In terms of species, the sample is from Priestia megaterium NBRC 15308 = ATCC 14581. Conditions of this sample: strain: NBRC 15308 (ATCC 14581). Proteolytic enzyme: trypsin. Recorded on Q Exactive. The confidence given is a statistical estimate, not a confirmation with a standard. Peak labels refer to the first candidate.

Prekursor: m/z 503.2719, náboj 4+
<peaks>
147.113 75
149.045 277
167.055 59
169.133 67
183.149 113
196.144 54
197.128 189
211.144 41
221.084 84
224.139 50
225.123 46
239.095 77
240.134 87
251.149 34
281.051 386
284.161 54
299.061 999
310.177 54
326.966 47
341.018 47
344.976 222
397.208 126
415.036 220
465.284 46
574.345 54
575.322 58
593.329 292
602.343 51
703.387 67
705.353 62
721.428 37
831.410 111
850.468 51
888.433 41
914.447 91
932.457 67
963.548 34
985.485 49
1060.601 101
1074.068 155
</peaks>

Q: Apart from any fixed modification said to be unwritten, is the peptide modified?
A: No.

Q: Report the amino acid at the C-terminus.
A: K, that is, lysine.

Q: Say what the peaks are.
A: y1 = 147.113; b2-H2O = 224.139; b2-NH3 = 225.123; y7+++ = 284.161; y2 = 310.177; y3 = 397.208; b4-H2O = 465.284; y5-H2O = 575.322; y5 = 593.329; b5-H2O = 602.343; y6 = 721.428; b7-H2O = 831.410; y7 = 850.468; b8-H2O = 932.457; y8 = 963.548; y9 = 1060.601

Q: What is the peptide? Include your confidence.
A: QLQLHNDTPIEKPVSYK - 99%